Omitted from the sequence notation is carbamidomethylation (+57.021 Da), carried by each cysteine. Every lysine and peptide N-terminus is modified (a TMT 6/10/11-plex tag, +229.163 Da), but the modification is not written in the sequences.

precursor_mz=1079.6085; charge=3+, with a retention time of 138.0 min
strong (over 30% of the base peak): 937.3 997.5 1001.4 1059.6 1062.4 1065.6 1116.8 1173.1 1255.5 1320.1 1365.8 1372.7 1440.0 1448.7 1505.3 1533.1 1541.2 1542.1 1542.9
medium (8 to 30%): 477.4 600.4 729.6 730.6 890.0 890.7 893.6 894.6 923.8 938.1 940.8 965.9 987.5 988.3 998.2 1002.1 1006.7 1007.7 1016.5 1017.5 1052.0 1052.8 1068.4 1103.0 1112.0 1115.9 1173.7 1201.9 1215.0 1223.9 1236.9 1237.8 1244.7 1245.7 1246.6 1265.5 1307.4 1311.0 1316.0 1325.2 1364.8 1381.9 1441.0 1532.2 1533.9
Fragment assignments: [(477.4, "y2+"), (893.6, "y6+"), (1006.7, "y7+"), (1236.9, "y9+"), (1364.8, "y11+"), (890.0, "y13++"), (940.8, "y14++"), (997.5, "y15++"), (600.4, "b3+"), (1016.5, "b7+"), (1244.7, "b9+"), (937.3, "b13++"), (1001.4, "b15++"), (1052.0, "b16++"), (1173.1, "b18++"), (965.9, "b14++ or y23+++"), (1237.8, "y9+ M+1")]
Top candidate: IQEEGTEVELTGKGATEITTTITK
Reliability: 0.99
Competing matches: nothing close
PTMs: only the fixed ones; Chemical formula: C132[13C]12H245N30[15N]3O49; Matched intensity: 22%; Cleavages seen: 11 of 23; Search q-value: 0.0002; Protein: Alpha-2-macroglobulin (A2M, Q7SIH1); Order not shown by the fragments: I1-E3, E4-E7, V8-E9, G12-K13, G14-A15, T19-I22, T23-K24

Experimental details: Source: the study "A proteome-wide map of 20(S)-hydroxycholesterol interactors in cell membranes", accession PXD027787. The sample is from Mus musculus. Proteins were proteolysed with trypsin. Fragmentation was done with CID. Fragment tolerance: 0.5 m/z.